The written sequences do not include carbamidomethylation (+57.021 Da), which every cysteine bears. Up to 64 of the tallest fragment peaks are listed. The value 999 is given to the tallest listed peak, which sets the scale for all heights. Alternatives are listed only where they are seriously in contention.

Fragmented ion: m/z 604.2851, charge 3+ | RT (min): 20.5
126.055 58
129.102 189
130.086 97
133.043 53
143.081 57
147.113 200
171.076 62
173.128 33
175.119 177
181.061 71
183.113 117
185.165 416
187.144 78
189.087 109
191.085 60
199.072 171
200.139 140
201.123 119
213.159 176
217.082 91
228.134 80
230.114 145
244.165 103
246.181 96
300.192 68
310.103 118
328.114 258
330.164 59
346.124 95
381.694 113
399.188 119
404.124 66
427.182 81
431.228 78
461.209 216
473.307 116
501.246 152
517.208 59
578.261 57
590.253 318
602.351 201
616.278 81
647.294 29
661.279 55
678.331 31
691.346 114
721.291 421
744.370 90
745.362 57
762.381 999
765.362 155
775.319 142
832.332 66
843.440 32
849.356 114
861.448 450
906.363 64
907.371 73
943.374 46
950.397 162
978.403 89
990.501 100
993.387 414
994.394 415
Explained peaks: 175.119 is y1 +R; 461.209 is y4 +GND; 590.253 is y5 +E; 721.291 is y6 +M; 849.356 is y7 +Q; 950.397 is y8 +T; 578.261 is b5; 691.346 is b6 +I; 762.381 is b7 +A; 381.694 is b7^2; 861.448 is b8 +V; 431.228 is b8^2; 832.332 is y7-NH3; 744.370 is b7-H2O; 843.440 is b8-H2O; 133.043 is imm. C(cam)
Peptide call: KTCTSIAVTQMEGNDR (confidence 0.99)
Modifications: only the fixed ones | Formula: C71H123N23O28S2 | Calculated monoisotopic mass: 1809.8349 Da | Mass error: -0.8 ppm | Protein: 60S ribosomal protein L7a (NEZAVI_LOCUS724, A0A9P0H139) | Residues: 199-214 | Protein's organism: Nezara viridula | Neutral mass: 1809.833 Da | Order taken from the database: K1-S5, G13-D15
Further peaks fit a co-eluting peptide: VLSMNCPCPK/2 at m/z 603.28, with 147.113 is y1; 213.159 is b2; 244.165 is y2; 300.192 is b3; 501.246 is y4; 661.279 is y5; 775.319 is y6; 906.363 is y7; 993.387 is y8

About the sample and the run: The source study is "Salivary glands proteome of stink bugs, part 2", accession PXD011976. Sample from Nezara viridula. Sample details: material: salivary glands; sex and stage: mature female; extract: soluble protein extract, trypsin digest. Enzymatic digestion was performed using trypsin. Instrument used: Q Exactive Plus.